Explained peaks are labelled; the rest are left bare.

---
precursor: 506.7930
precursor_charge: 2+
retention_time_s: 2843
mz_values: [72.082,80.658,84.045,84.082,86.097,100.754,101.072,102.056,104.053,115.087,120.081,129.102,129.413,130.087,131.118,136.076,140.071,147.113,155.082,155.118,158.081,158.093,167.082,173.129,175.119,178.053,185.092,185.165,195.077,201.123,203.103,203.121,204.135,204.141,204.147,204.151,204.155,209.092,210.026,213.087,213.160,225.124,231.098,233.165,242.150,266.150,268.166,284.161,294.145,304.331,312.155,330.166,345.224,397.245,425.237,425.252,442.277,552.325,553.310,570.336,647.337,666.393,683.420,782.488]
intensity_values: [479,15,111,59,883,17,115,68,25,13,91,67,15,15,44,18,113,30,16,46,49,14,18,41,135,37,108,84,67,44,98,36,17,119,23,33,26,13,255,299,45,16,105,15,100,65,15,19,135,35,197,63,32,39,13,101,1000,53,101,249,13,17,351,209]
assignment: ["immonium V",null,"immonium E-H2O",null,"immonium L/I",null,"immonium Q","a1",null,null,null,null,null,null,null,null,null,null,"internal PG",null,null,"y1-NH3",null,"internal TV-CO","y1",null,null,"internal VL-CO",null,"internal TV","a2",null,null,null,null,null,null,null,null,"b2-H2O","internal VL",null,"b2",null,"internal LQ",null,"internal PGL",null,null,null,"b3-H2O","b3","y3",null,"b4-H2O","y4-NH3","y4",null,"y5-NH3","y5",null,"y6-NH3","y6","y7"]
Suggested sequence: ETVLQPGLR
ID confidence: 0.99
Alternatives: nothing close
Modifications: none
Explained intensity: 74%
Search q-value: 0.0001
Neutral mass: 1011.571 Da
Residues the ladder does not order: E1-T2, G7-L8

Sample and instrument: enzyme=trypsin. Measurements were performed with Q Exactive as the instrument.